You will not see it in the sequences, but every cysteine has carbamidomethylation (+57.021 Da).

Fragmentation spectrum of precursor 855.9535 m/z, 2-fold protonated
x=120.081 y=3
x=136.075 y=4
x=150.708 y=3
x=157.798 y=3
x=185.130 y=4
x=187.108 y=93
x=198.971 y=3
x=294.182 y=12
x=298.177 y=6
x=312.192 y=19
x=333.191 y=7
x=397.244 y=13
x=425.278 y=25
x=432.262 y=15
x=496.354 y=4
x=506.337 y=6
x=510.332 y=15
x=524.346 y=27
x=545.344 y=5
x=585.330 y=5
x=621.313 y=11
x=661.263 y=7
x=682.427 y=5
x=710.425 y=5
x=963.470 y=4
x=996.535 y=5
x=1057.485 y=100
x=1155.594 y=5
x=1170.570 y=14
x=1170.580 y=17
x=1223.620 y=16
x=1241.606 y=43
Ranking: {"SPLVIMDDADLAIAVPA": "fairly confident, 90%"}
PTMs: none
Theoretical neutral mass: 1709.8910 Da
Error: +0.9 ppm
Source protein: Retinal dehydrogenase 1-like (LOC113500921, A0A7E5WB64)
Residues: 260-276
Species: Trichoplusia ni
Precursor neutral mass: 1709.892 Da
Termini: one end was not made by the enzyme
Matched peaks: 187.11 (y_2); 298.18 (b_3); 397.24 (b_4); 510.33 (b_5); 1057.49 (b_10); 1170.57 (b_11); 1241.61 (b_12); 185.13 (int(LA))

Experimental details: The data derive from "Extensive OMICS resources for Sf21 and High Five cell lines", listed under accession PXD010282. The study's record names Spodoptera frugiperda and Trichoplusia ni. Experimental condition: strain: High Five; material: cells; extract: tryptic peptides, high pH reversed-phase prefractionated; method: MaxQuant Andromeda peak list, HCD FTMS. Digestion enzyme: trypsin. Processing: isotope clusters collapsed and converted to charge 1; other peaks left as measured.